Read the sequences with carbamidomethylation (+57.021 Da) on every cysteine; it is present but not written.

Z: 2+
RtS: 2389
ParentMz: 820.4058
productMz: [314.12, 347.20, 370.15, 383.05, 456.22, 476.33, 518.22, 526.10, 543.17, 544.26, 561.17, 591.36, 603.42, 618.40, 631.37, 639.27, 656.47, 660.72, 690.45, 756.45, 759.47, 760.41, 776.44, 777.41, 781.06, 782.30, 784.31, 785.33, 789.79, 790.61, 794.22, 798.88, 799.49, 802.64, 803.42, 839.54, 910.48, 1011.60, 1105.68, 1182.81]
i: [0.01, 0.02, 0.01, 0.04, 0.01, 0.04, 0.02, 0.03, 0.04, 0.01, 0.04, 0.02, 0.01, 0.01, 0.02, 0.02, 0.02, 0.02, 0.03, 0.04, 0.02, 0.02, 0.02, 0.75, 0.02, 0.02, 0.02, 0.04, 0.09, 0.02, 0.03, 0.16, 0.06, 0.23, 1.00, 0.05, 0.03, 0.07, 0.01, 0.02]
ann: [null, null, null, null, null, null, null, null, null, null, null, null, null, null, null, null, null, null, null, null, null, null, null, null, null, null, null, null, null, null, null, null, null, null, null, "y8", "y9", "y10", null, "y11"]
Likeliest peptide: GGTGNAK[Carbamyl]TAGNYASSLK
Assignment confidence: 0.25
Lower-ranked matches: [Carbamyl]-GGTGNAKTAGNYASSLK - 0.15; another sequence or form - 0.60

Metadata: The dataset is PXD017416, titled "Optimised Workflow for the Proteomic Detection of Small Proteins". This sample is of Bacillus subtilis subsp. subtilis str. 168 origin. It compares small protein enrichment on small-pore solid phase material, alternative proteases to trypsin (Lys-C, Arg-C, chymotrypsin) and a proteogenomic search database, and applies the protocol to cells grown under 14 conditions. Sample details: strain: 168 trp+; material: cells; extract: Lys-C digest; method: LTQ Orbitrap Elite, CID. The sample was digested using trypsin. The fragmentation method was CID. The fragment scans are low resolution (about ±0.5 m/z).